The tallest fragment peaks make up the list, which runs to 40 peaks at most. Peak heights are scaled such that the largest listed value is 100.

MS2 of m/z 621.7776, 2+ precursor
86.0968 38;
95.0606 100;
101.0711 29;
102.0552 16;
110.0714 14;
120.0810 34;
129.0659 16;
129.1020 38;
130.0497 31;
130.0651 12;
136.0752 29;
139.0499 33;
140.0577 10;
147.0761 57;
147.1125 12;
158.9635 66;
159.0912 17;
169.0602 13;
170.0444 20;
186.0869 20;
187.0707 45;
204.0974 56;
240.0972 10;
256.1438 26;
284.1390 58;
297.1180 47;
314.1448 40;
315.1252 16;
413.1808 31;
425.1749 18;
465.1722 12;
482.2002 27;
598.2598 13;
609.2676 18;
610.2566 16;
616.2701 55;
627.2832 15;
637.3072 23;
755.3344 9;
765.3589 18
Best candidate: QGQQGQPWEGQ - 99%
Modifications: none
Precursor error: -1.5 ppm
Cleavages seen: 5 of 10
Measured neutral mass: 1241.541 Da
Interpreted peaks:
86.0968 38 <none>;
95.0606 100 <none>;
101.0711 29 <a1>;
102.0552 16 <Imm-E>;
110.0714 14 <none>;
120.0810 34 <none>;
129.0659 16 <y1-H2O>;
129.1020 38 <none>;
130.0497 31 <y1-NH3>;
130.0651 12 <none>;
136.0752 29 <none>;
139.0499 33 <none>;
140.0577 10 <none>;
147.0761 57 <y1>;
147.1125 12 <none>;
158.9635 66 <none>;
159.0912 17 <Imm-W>;
169.0602 13 <b2-NH3>;
170.0444 20 <none>;
186.0869 20 <b2>;
187.0707 45 <y2-NH3>;
204.0974 56 <y2>;
240.0972 10 <none>;
256.1438 26 <internal PW-CO>;
284.1390 58 <internal PW>;
297.1180 47 <b3-NH3>;
314.1448 40 <b3>;
315.1252 16 <none>;
413.1808 31 <internal PWE>;
425.1749 18 <b4-NH3>;
465.1722 12 <none>;
482.2002 27 <b5-NH3>;
598.2598 13 <y5-H2O>;
609.2676 18 <b6-H2O>;
610.2566 16 <b6-NH3>;
616.2701 55 <y5>;
627.2832 15 <b6>;
637.3072 23 <none>;
755.3344 9 <none>;
765.3589 18 <none>

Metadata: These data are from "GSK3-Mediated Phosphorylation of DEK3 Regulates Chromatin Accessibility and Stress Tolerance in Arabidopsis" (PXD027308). Sample origin: Arabidopsis thaliana. Experimental condition: material: seedling nuclei; time: 10 days old; genotype: DEK3 T313D-GFP (phospho-mimic); treatment: GFP immunoprecipitation; extract: anti-GFP pull-down of cross-linked nuclear extract. Protease used: trypsin. Data were collected with HCD fragmentation on Q Exactive.